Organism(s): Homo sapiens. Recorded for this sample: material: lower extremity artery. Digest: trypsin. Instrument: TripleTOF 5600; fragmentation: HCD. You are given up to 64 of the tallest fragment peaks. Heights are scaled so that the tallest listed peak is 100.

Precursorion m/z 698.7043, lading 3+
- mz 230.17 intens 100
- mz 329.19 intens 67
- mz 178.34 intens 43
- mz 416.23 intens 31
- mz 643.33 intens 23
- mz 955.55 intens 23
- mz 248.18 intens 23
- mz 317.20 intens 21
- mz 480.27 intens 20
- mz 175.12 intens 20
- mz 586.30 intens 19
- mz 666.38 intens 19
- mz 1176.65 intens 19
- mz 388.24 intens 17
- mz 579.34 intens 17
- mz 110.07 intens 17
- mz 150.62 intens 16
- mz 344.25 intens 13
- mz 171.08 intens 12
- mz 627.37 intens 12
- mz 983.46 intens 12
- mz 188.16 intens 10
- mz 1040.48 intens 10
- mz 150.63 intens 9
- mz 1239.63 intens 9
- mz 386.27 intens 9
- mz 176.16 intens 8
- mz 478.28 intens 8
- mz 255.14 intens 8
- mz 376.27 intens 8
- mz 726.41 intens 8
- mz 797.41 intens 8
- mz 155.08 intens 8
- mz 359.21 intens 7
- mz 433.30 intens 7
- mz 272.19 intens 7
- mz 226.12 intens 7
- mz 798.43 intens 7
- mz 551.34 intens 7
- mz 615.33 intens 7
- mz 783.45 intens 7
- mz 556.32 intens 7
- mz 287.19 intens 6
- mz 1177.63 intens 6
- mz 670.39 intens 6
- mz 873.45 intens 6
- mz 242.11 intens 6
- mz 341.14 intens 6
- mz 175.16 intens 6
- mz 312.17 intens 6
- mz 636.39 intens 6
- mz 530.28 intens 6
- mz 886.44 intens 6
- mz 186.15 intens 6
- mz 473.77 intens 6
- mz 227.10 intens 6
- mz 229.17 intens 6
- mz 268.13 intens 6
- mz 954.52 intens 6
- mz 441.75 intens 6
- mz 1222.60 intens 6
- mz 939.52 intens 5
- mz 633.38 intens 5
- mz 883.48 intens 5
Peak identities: 175.12 y1 | 329.19 y3 | 955.55 y7 | 478.28 y7++ | 556.32 y9++ | 287.19 b1 | 416.23 b2 | 586.30 b4 | 643.33 b5 | 983.46 b9 | 1040.48 b10 | 255.14 y2-NH3 | 312.17 y3-NH3 | 388.24 a2 | 615.33 a5 | 226.12 internal PGA | 341.14 internal PGAD | 627.37 internal PGK(tmt)D | 230.17 cleaved tag
Peptide: (tmt)-GEP(ox)GGPGADGVPGK(tmt)DGPR
Estimated confidence: moderate, 75%
Other candidates: none
Precursor neutral mass: 2093.091 Da